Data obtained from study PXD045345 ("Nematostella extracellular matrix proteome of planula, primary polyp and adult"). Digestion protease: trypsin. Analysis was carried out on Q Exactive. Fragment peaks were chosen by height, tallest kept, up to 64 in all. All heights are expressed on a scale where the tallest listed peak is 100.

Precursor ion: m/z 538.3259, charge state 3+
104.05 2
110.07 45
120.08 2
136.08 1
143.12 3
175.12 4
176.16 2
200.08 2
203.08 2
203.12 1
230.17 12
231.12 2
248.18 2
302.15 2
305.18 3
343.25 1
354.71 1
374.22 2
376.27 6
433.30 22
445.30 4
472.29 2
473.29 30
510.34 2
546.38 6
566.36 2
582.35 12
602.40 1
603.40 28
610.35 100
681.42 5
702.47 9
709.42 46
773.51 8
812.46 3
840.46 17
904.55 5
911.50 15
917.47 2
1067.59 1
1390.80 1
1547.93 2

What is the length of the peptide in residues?
The peptide has 12 residues.

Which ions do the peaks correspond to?
376.27 (y1), 433.30 (y2), 546.38 (y3), 603.40 (y4), 702.47 (y5), 773.51 (y6), 904.55 (y7), 374.22 (b2), 473.29 (b3), 610.35 (b4), 709.42 (b5), 840.46 (b6), 911.50 (b7), 1067.59 (b9), 445.30 (a3), 582.35 (a4), 681.42 (a5), 812.46 (a6), 203.08 (internal MA), 203.12 (internal VM-CO), 231.12 (internal VM), 302.15 (internal VMA), 104.05 (immonium M), 110.07 (immonium H), 230.17 (tag ion)

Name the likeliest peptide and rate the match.
(tmt)-SGVHVMAVGIGK(tmt)
Est. probability: 99%

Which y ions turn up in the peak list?
y1, y2, y3, y4, y5, y6 and y7.

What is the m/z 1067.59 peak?
Identity of m/z 1067.59: b9 - the first 9 residues (SGVHVMAVG), charge 1+.

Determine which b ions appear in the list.
b2, b3, b4, b5, b6, b7 and b9.